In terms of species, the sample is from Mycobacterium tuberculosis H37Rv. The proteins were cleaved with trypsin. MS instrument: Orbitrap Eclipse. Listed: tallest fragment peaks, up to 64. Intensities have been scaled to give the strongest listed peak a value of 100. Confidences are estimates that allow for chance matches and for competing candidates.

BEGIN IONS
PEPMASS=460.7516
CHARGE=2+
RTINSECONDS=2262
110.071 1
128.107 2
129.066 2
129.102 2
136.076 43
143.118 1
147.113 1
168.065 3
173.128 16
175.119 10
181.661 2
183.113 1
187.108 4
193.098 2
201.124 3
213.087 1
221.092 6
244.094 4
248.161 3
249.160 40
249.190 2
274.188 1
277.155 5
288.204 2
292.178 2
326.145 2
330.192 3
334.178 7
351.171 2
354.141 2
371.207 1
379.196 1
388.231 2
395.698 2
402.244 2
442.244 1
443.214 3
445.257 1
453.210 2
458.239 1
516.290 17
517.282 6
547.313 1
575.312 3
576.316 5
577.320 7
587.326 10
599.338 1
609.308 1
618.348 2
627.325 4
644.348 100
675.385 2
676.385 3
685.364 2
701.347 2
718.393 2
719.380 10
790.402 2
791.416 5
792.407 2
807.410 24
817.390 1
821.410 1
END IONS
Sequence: LYGAGANVR
Confidence: 99%
Modifications: none; Molecular formula: C40H65N13O12; Bond coverage: 7 of 8; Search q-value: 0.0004; Protein: dTDP-glucose 4,6-dehydratase (rmlB, P9WN65); Organism: Mycobacterium tuberculosis; Precursor neutral mass: 919.489 Da; Order not fixed by the main ion series: G5-A6
Explained peaks: GA internal 129.07 | immonium Y 136.08 | y1 175.12 | YG-CO internal 193.10 | YG internal 221.09 | a2 249.16 | y2 274.19 | b2 277.16 | b3 334.18 | y3-NH3 371.21 | y3 388.23 | y8-NH3^2 395.70 | y4-NH3 442.24 | y5 516.29 | y6 587.33 | y7-NH3 627.33 | y7 644.35 | y8 807.41